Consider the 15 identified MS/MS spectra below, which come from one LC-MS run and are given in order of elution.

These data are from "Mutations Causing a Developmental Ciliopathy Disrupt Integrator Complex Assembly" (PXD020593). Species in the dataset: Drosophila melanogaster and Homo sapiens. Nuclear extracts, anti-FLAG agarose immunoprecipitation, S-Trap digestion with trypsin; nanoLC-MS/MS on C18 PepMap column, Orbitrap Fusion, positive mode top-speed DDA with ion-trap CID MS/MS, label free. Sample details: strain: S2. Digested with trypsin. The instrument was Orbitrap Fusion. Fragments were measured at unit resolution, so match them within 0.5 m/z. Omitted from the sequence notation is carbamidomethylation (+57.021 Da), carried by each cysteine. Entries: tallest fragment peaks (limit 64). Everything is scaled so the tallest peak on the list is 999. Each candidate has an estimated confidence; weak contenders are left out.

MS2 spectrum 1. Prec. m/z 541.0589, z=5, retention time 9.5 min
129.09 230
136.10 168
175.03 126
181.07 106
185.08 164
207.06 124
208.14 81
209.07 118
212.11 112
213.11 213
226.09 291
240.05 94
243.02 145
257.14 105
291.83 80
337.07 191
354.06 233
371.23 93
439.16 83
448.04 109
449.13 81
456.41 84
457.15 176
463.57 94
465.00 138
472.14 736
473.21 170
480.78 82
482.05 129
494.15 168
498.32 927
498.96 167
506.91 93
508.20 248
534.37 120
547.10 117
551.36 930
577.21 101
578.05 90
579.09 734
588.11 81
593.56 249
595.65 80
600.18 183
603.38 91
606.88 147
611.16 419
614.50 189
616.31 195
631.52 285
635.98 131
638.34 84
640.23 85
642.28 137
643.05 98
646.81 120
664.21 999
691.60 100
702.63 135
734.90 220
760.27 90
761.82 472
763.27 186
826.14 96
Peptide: ENQQPDPNKKPGHGGCGHYQPSIR
How sure: near certain
Explained peaks:
  136.10 imm(Y)
  175.03 y1
  291.83 y5-18^2+
  354.06 b3-18
  472.14 y4
  473.21 y4 M+1
  482.05 b4-18
  551.36 y15^3+
  579.09 b5-18
  600.18 y5
  664.21 y18^3+
  761.82 y14^2+
  763.27 y6
  826.14 y15^2+

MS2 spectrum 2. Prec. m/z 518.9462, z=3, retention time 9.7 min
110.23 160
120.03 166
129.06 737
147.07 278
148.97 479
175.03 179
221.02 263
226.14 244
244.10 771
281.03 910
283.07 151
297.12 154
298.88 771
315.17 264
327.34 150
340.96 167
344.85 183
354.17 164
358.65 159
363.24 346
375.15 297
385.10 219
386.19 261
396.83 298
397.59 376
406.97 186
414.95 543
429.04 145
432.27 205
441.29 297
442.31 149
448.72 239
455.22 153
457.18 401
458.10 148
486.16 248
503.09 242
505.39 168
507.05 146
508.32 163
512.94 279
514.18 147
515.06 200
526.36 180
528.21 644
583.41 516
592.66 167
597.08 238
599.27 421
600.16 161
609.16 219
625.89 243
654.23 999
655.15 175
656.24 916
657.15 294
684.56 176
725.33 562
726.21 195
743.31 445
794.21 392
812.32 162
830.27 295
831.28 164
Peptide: KPAGTGAAASSGAAAAAPK
How sure: near certain
Explained peaks:
  129.06 y1-18
  147.07 y1
  148.97 b3^2+
  226.14 b2 or y2-18
  244.10 y2
  297.12 b3
  315.17 y3
  354.17 b4
  363.24 b9^2+
  386.19 y4
  397.59 b10-18^2+
  441.29 b11-18^2+
  455.22 b5
  457.18 y5
  458.10 y5 M+1
  528.21 y6
  599.27 y7
  600.16 y7 M+1
  654.23 b8
  655.15 b8 M+1
  656.24 y8
  657.15 y8 M+1
  725.33 b9
  726.21 b9 M+1
  743.31 y9
  812.32 b10
  830.27 y10
  831.28 y10 M+1

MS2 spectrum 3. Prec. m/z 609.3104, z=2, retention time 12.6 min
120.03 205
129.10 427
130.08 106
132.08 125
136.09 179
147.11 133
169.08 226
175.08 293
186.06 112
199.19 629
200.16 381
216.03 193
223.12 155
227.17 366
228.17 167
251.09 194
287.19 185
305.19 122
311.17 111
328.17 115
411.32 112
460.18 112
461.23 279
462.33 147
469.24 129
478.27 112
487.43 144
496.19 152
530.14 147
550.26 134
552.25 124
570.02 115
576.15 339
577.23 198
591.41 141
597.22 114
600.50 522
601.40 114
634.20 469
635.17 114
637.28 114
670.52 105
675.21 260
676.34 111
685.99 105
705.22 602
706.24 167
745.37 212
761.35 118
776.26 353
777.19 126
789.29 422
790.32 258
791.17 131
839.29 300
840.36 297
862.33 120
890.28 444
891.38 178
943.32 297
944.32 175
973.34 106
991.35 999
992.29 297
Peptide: LLTNAASNEER
How sure: near certain
Explained peaks:
  175.08 y1
  199.19 a2
  227.17 b2
  328.17 b3
  496.19 b5-17 or y9^2+
  530.14 y4-17
  600.50 prec-18^2+
  634.20 y5
  635.17 y5 M+1
  705.22 y6
  706.24 y6 M+1
  776.26 y7
  777.19 y7 M+1
  890.28 y8
  891.38 y8 M+1
  973.34 y9-18
  991.35 y9
  992.29 y9 M+1

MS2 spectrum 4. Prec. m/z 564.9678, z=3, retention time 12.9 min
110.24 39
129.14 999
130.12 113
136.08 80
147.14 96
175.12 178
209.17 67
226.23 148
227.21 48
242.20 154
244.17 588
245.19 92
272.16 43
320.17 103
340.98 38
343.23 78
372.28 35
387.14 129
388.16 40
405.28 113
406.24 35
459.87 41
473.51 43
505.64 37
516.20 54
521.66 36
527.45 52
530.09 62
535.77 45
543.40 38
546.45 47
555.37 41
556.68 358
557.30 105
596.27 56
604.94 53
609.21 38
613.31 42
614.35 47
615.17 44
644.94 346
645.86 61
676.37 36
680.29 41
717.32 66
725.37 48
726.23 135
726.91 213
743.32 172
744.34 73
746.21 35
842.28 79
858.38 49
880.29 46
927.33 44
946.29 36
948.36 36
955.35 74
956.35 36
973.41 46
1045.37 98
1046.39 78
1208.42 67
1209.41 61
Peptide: IKYPDQHMHTVVPK
How sure: near certain
Explained peaks:
  110.24 imm(H)
  129.14 y1-18
  136.08 imm(Y)
  147.14 y1
  226.23 y2-18
  242.20 b2
  244.17 y2
  272.16 y5^2+
  343.23 y3
  405.28 b3
  543.40 y5
  596.27 y10^2+
  644.94 y11^2+
  725.37 b12^2+
  726.23 y12^2+

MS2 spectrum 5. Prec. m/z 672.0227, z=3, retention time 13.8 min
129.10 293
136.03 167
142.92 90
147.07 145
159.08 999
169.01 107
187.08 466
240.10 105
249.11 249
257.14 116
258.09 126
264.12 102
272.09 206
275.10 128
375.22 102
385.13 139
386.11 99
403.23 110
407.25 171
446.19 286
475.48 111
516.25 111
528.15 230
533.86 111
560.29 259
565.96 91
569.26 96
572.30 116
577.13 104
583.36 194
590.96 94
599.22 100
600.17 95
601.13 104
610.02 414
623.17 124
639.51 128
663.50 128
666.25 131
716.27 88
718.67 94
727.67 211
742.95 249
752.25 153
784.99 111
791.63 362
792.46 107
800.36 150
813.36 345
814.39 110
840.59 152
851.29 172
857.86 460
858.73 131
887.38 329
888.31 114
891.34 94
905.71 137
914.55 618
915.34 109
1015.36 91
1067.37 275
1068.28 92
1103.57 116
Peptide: SVLDQQQQHHPSIIQQK
How sure: near certain
Explained peaks:
  147.07 y1
  159.08 a2
  169.01 b2-18
  187.08 b2
  257.14 y2-18
  258.09 y2-17
  272.09 a3 or b5^2+
  275.10 y2
  385.13 y3-18
  403.23 y3
  407.25 y7^2+
  516.25 y4
  601.13 b10^2+
  610.02 y15^3+
  666.25 prec-18^3+
  716.27 y6
  791.63 y13-18^2+
  800.36 y13^2+
  813.36 y7
  814.39 y7 M+1
  857.86 y14^2+
  914.55 y15^2+

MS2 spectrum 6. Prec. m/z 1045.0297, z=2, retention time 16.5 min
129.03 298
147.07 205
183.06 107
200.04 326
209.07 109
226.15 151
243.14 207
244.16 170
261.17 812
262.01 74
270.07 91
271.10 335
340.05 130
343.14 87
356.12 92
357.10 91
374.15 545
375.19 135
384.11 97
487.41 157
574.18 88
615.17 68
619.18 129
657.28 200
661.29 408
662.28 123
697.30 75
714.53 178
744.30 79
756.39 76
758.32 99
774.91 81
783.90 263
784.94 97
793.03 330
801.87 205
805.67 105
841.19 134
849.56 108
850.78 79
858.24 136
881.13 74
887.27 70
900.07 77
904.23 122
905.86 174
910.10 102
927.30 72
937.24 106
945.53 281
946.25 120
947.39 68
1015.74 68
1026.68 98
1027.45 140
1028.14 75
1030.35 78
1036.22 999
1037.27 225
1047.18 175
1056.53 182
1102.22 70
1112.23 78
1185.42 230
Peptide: AQALSSVNREEQDSSLLNK
How sure: near certain
Explained peaks:
  129.03 y1-18
  147.07 y1
  183.06 b2-17
  200.04 b2
  243.14 a3 or y2-18
  261.17 y2
  271.10 b3
  356.12 a4 or y3-18
  374.15 y3
  375.19 y3 M+1
  384.11 b4
  487.41 y4
  574.18 y5
  657.28 b7
  661.29 y6
  662.28 y6 M+1
  758.32 y7-18 or b14^2+
  887.27 y8-17
  910.10 y16^2+
  945.53 y17^2+
  1036.22 prec-18^2+
  1056.53 b10
  1185.42 b11

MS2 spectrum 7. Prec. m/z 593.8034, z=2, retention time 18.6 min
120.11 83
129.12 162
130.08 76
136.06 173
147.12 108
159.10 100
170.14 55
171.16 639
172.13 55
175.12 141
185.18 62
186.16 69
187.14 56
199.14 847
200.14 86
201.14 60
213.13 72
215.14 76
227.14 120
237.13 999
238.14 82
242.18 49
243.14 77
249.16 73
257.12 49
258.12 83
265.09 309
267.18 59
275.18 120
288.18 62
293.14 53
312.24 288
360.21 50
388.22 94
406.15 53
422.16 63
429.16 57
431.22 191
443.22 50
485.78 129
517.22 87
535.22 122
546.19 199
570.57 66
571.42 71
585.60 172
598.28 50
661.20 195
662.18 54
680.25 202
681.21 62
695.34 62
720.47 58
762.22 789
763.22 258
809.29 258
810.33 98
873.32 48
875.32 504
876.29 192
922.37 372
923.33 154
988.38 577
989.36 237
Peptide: TYIEYEIQK
How sure: near certain
Explained peaks:
  136.06 imm(Y)
  147.12 y1
  237.13 a2
  257.12 y2-18
  258.12 y2-17
  265.09 b2
  275.18 y2
  360.21 b3-18
  388.22 y3
  517.22 y4
  680.25 y5
  681.21 y5 M+1
  809.29 y6
  810.33 y6 M+1
  922.37 y7
  923.33 y7 M+1

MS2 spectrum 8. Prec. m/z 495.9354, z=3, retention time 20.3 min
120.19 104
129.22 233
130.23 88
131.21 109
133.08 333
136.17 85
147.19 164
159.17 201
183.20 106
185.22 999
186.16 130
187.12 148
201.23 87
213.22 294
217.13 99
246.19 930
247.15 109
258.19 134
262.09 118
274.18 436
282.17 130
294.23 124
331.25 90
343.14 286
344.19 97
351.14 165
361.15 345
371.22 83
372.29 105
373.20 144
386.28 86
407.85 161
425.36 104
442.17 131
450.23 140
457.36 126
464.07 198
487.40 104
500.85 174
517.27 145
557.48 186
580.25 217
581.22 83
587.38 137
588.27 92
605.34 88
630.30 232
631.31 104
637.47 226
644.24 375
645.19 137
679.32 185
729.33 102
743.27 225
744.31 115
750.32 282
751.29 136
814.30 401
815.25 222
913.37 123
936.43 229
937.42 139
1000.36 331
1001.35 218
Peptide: VLCLSVAVGHVGM[Oxidation]K
How sure: near certain
Explained peaks:
  294.23 y5^2+ or y2
  351.14 y3
  372.29 y7^2+ or b7^2+
  407.85 y8^2+
  450.23 b9^2+ or y4
  457.36 y9^2+
  500.85 y10^2+
  557.48 y11^2+
  637.47 y12^2+
  644.24 y6
  645.19 y6 M+1
  743.27 y7 or b7
  814.30 y8
  815.25 y8 M+1
  913.37 y9
  1000.36 y10
  1001.35 y10 M+1

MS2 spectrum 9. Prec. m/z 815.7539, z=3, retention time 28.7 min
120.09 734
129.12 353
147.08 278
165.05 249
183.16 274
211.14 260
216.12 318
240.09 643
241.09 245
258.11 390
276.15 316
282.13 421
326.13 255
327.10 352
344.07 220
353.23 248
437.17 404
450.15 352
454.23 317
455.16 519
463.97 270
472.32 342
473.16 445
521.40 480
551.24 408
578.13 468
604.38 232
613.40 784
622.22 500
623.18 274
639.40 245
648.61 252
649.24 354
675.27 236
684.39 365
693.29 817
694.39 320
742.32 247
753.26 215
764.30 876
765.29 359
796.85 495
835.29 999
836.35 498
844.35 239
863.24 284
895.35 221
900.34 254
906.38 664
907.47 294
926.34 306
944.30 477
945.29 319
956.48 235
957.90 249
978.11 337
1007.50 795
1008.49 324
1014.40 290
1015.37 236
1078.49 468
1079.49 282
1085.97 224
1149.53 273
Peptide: EQSQPSSSLPIAAAATAAAAATTTTK
How sure: near certain
Explained peaks:
  147.08 y1
  258.11 b2
  276.15 y5^2+
  450.15 y4
  473.16 b4
  551.24 y5
  622.22 y6
  649.24 b13^2+
  675.27 y7-18 or b14-18^2+
  684.39 b14^2+
  693.29 y7
  694.39 y7 M+1
  742.32 y17-18^2+
  764.30 y8
  765.29 y8 M+1
  796.85 b17-18^2+
  835.29 y9
  836.35 y9 M+1
  895.35 y20^2+
  906.38 y10
  907.47 y10 M+1
  926.34 b9-18
  944.30 b9
  945.29 b9 M+1
  1007.50 y11
  1008.49 y11 M+1
  1078.49 y12
  1079.49 y12 M+1
  1085.97 y24-17^2+ or y24-18^2+
  1149.53 y13

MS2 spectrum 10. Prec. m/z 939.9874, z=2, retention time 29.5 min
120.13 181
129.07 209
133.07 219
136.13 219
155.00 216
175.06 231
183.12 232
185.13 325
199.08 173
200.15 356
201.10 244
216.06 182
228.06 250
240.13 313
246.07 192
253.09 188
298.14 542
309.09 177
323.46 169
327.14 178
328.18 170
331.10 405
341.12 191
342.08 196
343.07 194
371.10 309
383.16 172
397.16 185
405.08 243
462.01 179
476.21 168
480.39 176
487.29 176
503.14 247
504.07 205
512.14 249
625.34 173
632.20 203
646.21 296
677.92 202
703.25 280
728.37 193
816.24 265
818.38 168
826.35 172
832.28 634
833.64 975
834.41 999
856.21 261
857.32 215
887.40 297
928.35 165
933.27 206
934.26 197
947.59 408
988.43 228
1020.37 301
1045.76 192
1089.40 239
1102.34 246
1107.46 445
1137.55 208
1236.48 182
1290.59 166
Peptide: LALLTMESSTPLTTNMR
How sure: near certain
Explained peaks:
  175.06 y1
  185.13 b2
  298.14 b3
  383.16 a4
  503.14 y4-18
  512.14 b5
  625.34 b6-18
  832.28 y7
  928.35 b9-18
  933.27 y8
  1020.37 y9
  1089.40 y10-18
  1107.46 y10
  1236.48 y11

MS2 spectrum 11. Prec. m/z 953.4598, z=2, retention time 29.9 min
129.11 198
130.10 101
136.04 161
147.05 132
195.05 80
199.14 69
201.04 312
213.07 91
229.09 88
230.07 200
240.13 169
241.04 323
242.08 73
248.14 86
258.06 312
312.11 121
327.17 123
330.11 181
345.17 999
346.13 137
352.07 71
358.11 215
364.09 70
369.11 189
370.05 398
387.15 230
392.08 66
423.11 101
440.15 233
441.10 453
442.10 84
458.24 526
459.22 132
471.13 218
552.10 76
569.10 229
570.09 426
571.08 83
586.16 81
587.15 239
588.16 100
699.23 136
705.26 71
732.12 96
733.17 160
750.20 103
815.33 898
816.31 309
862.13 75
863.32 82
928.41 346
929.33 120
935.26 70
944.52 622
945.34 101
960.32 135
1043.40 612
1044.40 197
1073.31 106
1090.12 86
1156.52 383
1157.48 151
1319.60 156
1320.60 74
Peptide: QEEAEYIDLPMELPTK
How sure: near certain
Explained peaks:
  129.11 y1-18
  136.04 imm(Y)
  147.05 y1
  230.07 a2 or y2-18
  240.13 b2-18
  241.04 b2-17
  248.14 y2
  258.06 b2
  327.17 y3-18
  345.17 y3
  369.11 b3-18
  370.05 b3-17
  387.15 b3
  440.15 b4-18
  441.10 b4-17
  442.10 b4-17 M+1
  458.24 y4
  459.22 y4 M+1
  569.10 b5-18
  570.09 b5-17
  571.08 b5-17 M+1
  587.15 b5
  588.16 b5 M+1
  732.12 b6-18
  733.17 b6-17
  750.20 b6
  815.33 y7
  816.31 y7 M+1
  863.32 b7
  928.41 y8
  929.33 y8 M+1
  944.52 prec-18^2+
  960.32 b8-18
  1043.40 y9
  1044.40 y9 M+1
  1073.31 b9-18
  1156.52 y10
  1157.48 y10 M+1
  1319.60 y11
  1320.60 y11 M+1

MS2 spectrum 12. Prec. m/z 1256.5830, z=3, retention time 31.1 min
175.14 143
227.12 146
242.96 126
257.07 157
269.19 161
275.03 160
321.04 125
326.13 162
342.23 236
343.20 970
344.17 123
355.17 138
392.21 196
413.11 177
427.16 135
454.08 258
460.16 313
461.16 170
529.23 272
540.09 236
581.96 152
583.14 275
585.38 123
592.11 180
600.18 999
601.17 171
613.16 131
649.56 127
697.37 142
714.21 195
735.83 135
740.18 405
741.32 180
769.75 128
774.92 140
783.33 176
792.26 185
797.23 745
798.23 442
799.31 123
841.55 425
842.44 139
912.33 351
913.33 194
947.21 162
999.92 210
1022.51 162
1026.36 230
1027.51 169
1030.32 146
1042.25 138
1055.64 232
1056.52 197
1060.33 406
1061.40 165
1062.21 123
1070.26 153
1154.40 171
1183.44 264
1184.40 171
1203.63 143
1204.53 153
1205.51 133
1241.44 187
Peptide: GVGLSTHSDSELIAQSLCCAPEDVSELDGPNWPAR
How sure: very likely
Explained peaks:
  175.14 y1
  326.13 y3-17
  343.20 y3
  529.23 y4
  592.11 b12^2+
  740.18 y6
  741.32 y6 M+1
  797.23 y7
  798.23 y7 M+1
  841.55 y15^2+
  912.33 y8
  913.33 y8 M+1
  1154.40 y10
  1183.44 b12
  1184.40 b12 M+1
  1241.44 y11

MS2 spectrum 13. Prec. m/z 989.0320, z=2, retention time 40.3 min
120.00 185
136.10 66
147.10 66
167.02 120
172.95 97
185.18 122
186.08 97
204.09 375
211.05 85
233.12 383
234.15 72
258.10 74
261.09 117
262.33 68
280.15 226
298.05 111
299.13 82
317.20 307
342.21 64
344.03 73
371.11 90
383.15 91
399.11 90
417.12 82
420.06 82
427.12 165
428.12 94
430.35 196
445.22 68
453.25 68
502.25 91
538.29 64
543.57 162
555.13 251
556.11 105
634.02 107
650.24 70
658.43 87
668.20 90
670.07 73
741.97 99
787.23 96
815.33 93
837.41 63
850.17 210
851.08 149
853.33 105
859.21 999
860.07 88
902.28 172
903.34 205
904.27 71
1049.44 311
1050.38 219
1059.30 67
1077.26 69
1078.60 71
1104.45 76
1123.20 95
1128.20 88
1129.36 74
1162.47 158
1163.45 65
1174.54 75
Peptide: FIPSIEQLFDEDLLIGK
How sure: near certain
Explained peaks:
  147.10 y1
  204.09 y2
  233.12 a2
  261.09 b2
  317.20 y3
  417.12 a4
  427.12 b4-18
  430.35 y4
  445.22 b4
  543.57 y5
  658.43 y6
  787.23 y7 or a7
  815.33 b7
  859.21 y15^2+
  902.28 y8
  1049.44 y9
  1050.38 y9 M+1
  1162.47 y10
  1163.45 y10 M+1

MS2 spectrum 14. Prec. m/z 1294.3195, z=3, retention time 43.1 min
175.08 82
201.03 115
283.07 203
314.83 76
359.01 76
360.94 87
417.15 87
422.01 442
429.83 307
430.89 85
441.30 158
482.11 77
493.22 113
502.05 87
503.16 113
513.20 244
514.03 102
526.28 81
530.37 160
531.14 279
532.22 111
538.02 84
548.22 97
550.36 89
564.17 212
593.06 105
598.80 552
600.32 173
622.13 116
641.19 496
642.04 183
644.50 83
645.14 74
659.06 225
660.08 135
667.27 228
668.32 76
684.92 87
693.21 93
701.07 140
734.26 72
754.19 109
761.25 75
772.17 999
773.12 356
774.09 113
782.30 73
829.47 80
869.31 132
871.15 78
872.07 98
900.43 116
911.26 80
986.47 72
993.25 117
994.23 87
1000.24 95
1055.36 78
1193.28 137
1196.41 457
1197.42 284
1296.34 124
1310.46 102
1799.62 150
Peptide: GPAPVAAPVNTLQALEQMVMPSQALGLPPMDYPSAYR
How sure: very likely
Explained peaks:
  175.08 y1
  422.01 b5
  493.22 b6
  550.36 y9^2+
  564.17 b7
  593.06 y5
  598.80 y10^2+
  644.50 b14^2+
  701.07 b15^2+
  829.47 b17^2+
  871.15 y7
  1196.41 y10
  1197.42 y10 M+1

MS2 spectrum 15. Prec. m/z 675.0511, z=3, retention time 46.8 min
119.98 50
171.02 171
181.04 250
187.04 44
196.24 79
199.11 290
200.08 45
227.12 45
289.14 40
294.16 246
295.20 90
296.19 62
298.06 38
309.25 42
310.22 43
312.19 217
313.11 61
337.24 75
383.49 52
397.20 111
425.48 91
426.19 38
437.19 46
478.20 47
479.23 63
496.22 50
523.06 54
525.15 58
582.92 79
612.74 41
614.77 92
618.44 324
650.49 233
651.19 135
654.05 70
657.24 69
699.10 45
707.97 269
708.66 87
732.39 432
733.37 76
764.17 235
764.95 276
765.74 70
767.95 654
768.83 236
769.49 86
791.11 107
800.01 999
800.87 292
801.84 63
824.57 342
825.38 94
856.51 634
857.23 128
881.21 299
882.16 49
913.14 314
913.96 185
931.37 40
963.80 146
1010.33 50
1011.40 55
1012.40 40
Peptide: PTLIALDASLSM[Oxidation]LRPVPGR
How sure: near certain
Explained peaks:
  171.02 a2
  181.04 b2-18
  199.11 b2
  294.16 b3-18
  312.19 b3
  397.20 a4
  425.48 b4
  478.20 b5-18
  496.22 b5
  614.77 y11^2+
  650.49 y12^2+
  707.97 y13^2+
  791.11 y15-18^2+
  800.01 y15^2+
  856.51 y16^2+
  913.14 y17^2+
  963.80 y18^2+